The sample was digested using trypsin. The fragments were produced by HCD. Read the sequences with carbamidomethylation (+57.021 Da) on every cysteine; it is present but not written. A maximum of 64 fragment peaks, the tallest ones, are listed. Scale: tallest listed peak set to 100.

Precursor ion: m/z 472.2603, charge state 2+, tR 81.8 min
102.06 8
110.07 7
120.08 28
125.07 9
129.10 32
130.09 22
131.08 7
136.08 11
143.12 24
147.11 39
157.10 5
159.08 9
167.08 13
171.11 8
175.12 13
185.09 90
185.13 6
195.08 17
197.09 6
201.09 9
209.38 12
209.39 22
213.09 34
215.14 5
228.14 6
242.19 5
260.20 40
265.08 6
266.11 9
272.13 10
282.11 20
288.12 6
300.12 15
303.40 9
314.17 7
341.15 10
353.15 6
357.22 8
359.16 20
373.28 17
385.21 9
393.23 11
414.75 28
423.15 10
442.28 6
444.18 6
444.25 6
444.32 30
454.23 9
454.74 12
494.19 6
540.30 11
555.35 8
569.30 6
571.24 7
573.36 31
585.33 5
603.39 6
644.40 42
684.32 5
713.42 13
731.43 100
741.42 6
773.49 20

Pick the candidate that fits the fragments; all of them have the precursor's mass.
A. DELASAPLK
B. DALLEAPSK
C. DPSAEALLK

C, peptide DPSAEALLK. For the b and y ions, the match counts are 4 for A, 2 for B and 12 for C.

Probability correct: 99%
Matched peaks: 102.06 (imm(E)); 129.10 (y1-H2O); 130.09 (y1-NH3); 131.08 (int(SA-CO)); 147.11 (y1); 159.08 (int(SA)); 185.09 (a2); 185.13 (int(AL)); 195.08 (b2-H2O); 201.09 (int(AE)); 213.09 (b2); 242.19 (y2-H2O); 260.20 (y2); 272.13 (a3); 282.11 (b3-H2O); 288.12 (int(SAE)); 300.12 (b3); 314.17 (int(EAL)); 353.15 (b4-H2O); 357.22 (y7-H2O++); 359.16 (int(SAEA)); 373.28 (y3); 385.21 (int(AEAL)); 414.75 (y8++); 444.32 (y4); 555.35 (y5-H2O); 569.30 (int(PSAEAL)); 571.24 (b6); 573.36 (y5); 644.40 (y6); 684.32 (b7); 713.42 (y7-H2O); 731.43 (y7)